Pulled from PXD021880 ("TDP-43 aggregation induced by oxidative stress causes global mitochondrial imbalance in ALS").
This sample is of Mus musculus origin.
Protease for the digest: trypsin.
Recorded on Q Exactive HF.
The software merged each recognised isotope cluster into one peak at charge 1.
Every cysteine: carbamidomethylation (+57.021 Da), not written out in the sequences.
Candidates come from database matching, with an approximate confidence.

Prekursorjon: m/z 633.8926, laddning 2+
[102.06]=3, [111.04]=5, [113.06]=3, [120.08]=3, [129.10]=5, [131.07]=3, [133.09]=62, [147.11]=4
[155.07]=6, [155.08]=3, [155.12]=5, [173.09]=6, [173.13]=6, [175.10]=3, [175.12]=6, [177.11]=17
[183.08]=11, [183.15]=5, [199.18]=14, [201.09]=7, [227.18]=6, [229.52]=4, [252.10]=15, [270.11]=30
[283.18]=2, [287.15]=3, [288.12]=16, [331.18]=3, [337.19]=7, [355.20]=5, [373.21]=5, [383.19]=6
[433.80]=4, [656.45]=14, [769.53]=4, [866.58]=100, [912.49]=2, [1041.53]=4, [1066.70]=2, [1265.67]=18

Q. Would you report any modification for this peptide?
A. The answer is no.

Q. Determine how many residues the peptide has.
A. A total of 12 residues.

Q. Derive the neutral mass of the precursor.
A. Neutral mass: 1265.771 Da; formula: (m/z − 1.00728) × 2.

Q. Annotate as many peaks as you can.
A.
175.12,y1 +R
656.45,y6
769.53,y7 +L
866.58,y8 +P
433.80,y8 2+
1066.70,y10 +SI
201.09,b2 +EA
288.12,b3 +S
183.08,b2-H2O
270.11,b3-H2O
383.19,b4-H2O
102.06,a1
173.09,a2
199.18,IL-CO internal
227.18,IL internal

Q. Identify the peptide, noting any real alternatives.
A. EASIPLGILVVR
Probability: 99%
Other possibilities: none close

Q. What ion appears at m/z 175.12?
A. Ion: y1. m/z: 175.12. Corresponds to the last residue (R), charge 1+.

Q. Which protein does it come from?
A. Diacylglycerol kinase iota (Dgki, D3YWQ0), residues 743 to 754.

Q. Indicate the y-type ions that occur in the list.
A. y1, y6, y7, y8 and y10.

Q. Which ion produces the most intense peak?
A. Ion: y8. m/z: 866.58. Corresponds to the last 8 residues (PLGILVVR), charge 1+.